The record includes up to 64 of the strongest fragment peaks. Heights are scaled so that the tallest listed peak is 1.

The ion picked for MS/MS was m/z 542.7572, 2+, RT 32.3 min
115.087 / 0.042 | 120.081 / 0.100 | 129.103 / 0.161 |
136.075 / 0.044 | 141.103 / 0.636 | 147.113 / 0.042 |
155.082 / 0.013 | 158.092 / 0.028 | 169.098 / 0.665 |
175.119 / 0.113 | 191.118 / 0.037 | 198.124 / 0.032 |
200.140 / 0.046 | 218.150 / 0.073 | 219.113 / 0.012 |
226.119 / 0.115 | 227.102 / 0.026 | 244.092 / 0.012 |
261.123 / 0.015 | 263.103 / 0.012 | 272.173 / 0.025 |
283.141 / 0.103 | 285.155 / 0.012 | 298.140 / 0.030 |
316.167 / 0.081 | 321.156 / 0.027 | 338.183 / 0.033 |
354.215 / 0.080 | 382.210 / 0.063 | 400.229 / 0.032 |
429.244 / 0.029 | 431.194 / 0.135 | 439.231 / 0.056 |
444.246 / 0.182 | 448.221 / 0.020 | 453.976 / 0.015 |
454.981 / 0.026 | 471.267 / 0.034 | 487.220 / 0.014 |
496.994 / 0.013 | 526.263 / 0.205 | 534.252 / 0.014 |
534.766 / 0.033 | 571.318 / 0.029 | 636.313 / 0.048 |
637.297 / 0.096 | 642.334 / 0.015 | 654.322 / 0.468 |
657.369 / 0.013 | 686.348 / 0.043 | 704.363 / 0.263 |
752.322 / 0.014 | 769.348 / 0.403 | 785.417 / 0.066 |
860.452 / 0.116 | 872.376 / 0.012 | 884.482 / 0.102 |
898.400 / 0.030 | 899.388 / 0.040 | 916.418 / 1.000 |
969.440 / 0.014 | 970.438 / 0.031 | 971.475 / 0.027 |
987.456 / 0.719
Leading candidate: PAFDQSTYR 99%
Monoisotopic mass: 1083.4985 Da
From protein: Protocadherin alpha-C2 (PCDHAC2, Q9Y5I4)
Location: 255-263
Organism: Homo sapiens
Measured neutral mass: 1083.500 Da
Residues the ladder does not order: none
Assignments:
115.087 / 0.042 [?] | 120.081 / 0.100 [imm. F] | 129.103 / 0.161 [?] |
136.075 / 0.044 [imm. Y] | 141.103 / 0.636 [a2] | 147.113 / 0.042 [?] |
155.082 / 0.013 [?] | 158.092 / 0.028 [y1-NH3] | 169.098 / 0.665 [b2] |
175.119 / 0.113 [y1] | 191.118 / 0.037 [int(AF-CO)] | 198.124 / 0.032 [?] |
200.140 / 0.046 [?] | 218.150 / 0.073 [?] | 219.113 / 0.012 [int(AF)] |
226.119 / 0.115 [?] | 227.102 / 0.026 [?] | 244.092 / 0.012 [int(DQ)] |
261.123 / 0.015 [?] | 263.103 / 0.012 [int(FD)] | 272.173 / 0.025 [?] |
283.141 / 0.103 [?] | 285.155 / 0.012 [?] | 298.140 / 0.030 [?] |
316.167 / 0.081 [b3] | 321.156 / 0.027 [y2-NH3] | 338.183 / 0.033 [y2] |
354.215 / 0.080 [?] | 382.210 / 0.063 [?] | 400.229 / 0.032 [?] |
429.244 / 0.029 [?] | 431.194 / 0.135 [b4] | 439.231 / 0.056 [y3] |
444.246 / 0.182 [?] | 448.221 / 0.020 [?] | 453.976 / 0.015 [?] |
454.981 / 0.026 [?] | 471.267 / 0.034 [?] | 487.220 / 0.014 [?] |
496.994 / 0.013 [?] | 526.263 / 0.205 [y4] | 534.252 / 0.014 [?] |
534.766 / 0.033 [?] | 571.318 / 0.029 [?] | 636.313 / 0.048 [y5-H2O] |
637.297 / 0.096 [y5-NH3] | 642.334 / 0.015 [?] | 654.322 / 0.468 [y5] |
657.369 / 0.013 [?] | 686.348 / 0.043 [?] | 704.363 / 0.263 [?] |
752.322 / 0.014 [y6-NH3] | 769.348 / 0.403 [y6] | 785.417 / 0.066 [?] |
860.452 / 0.116 [?] | 872.376 / 0.012 [?] | 884.482 / 0.102 [?] |
898.400 / 0.030 [y7-H2O] | 899.388 / 0.040 [y7-NH3] | 916.418 / 1.000 [y7] |
969.440 / 0.014 [y8-H2O] | 970.438 / 0.031 [y8-NH3] | 971.475 / 0.027 [?] |
987.456 / 0.719 [y8]

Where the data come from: Organism(s): Homo sapiens. The fragmentation method was HCD.